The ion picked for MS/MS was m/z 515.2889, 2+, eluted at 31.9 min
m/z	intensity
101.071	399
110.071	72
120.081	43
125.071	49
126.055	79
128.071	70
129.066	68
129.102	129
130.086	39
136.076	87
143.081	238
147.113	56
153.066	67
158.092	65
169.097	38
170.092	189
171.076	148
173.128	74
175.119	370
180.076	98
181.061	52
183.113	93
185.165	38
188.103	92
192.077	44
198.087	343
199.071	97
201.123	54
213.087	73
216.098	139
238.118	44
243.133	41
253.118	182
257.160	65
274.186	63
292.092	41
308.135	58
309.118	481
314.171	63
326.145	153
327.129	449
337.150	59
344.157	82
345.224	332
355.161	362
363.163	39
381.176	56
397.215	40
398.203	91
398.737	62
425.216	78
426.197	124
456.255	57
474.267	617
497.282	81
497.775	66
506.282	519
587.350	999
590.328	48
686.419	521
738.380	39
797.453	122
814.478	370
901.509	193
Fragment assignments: 175.119 is y1 | 274.186 is y2 | 345.224 is y3 | 474.267 is y4 | 587.350 is y5 | 686.419 is y6 | 814.478 is y7 | 901.509 is y8 | 216.098 is b2 | 344.157 is b3 | 158.092 is y1-NH3 | 257.160 is y2-NH3 | 456.255 is y4-H2O | 797.453 is y7-NH3 | 398.737 is y7-H2O^2+ | 198.087 is b2-H2O | 199.071 is b2-NH3 | 326.145 is b3-H2O | 327.129 is b3-NH3 | 425.216 is b4-H2O | 426.197 is b4-NH3 | 738.380 is b7-H2O | 101.071 is a1 | 188.103 is a2 | 506.282 is precursor-H2O^2+ | 243.133 is internal IE | 314.171 is internal IEA
Peptide: QSQVIEAVR
Match confidence: secure, 99%
Not ruled out: none
Modifications: none; Molecular formula: C43H76N14O15; Calculated mass: 1028.5615 Da; Error: +1.7 ppm; Bond coverage: 8 of 8; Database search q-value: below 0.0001; Neutral mass: 1028.563 Da

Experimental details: Organism(s): Drosophila melanogaster. Protease: trypsin. The spectra come from Q Exactive, and fragmentation was by HCD.